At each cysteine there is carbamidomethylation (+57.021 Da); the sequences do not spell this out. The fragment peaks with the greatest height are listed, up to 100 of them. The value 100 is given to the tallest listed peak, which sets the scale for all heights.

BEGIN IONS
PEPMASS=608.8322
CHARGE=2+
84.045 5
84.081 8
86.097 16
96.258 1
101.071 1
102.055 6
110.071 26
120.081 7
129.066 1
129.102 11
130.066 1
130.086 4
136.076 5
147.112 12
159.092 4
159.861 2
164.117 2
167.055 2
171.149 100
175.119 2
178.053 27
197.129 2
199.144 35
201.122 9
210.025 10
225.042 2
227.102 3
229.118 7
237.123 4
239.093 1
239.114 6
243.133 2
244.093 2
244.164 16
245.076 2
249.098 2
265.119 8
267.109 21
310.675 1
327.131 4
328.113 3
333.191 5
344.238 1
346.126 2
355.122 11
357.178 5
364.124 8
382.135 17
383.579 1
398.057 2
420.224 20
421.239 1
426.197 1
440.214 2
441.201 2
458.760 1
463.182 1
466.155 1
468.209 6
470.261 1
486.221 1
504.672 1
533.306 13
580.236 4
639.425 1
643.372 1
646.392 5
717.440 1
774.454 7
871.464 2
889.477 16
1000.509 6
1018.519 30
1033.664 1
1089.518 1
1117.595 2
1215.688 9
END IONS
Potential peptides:
1) VVEN(+0.98)GALLSWK: 0.99
Intensity explained: 58%
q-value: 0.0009
Protein: Dystroglycan 1 (DAG1, Q14118)
Residues: 251-261
Neutral mass: 1215.650 Da
Fragment annotation: y(1) +K 147.11, y(2) +W 333.19, y(3) +S 420.22, y(4) +L 533.31, y(5) +L 646.39, y(7) +GA 774.45, y(8) +N(+0.98) 889.48, y(9) +E 1018.52, y(10) +V 1117.60, b(2) +VV 199.14, y(1)-H2O 129.10, y(1)-NH3 130.09, y(8)-H2O 871.46, y(9)-H2O 1000.51, a(2) 171.15, GA-CO internal 101.07, GA internal 129.07, LS internal 201.12, VE internal 229.12, N(+0.98)GA internal 244.09, EN(+0.98) internal 245.08, N(+0.98)GAL internal 357.18, imm(E-H2O) 84.05, imm(K-NH3) 84.08, imm(L/I) 86.10, imm(E) 102.06, imm(W) 159.09

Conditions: Taxonomy: Homo sapiens. Sample conditions: material: cerebrospinal fluid. Proteins were subjected to digestion with trypsin. Which instrument? Q Exactive. Charge deconvolution was applied to those fragments whose charge was readable.